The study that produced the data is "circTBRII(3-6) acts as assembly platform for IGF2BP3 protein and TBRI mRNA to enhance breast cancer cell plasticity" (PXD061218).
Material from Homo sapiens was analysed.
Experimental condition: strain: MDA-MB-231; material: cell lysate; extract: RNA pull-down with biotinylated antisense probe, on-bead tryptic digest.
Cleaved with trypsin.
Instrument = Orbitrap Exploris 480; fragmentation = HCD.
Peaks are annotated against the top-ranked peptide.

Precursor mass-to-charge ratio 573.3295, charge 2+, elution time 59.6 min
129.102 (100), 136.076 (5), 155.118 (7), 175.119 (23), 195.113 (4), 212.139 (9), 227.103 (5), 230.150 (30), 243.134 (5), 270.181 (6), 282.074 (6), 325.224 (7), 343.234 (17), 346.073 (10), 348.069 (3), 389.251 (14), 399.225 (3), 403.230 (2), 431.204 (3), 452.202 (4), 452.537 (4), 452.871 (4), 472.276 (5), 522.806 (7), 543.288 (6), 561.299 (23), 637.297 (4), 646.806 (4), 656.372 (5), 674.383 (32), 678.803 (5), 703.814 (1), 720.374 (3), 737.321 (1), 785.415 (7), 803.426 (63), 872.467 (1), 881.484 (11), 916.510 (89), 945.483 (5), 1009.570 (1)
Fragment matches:
m/z 175.119: y1
m/z 389.251: y3
m/z 561.299: y5
m/z 674.383: y6
m/z 803.426: y7
m/z 916.510: y8
m/z 522.806: y9^2
m/z 230.150: b2
m/z 343.234: b3
m/z 472.276: b4
m/z 543.288: y5-18
m/z 656.372: y6-18
m/z 785.415: y7-18
m/z 212.139: b2-18
m/z 325.224: b3-18
m/z 243.134: int(IE)
Putative peptide: TKIEIGDTIR (99%)
Elemental formula: C49H88N14O17; Matched intensity: 63%; Protein: CST complex subunit STN1 (STN1, Q9H668)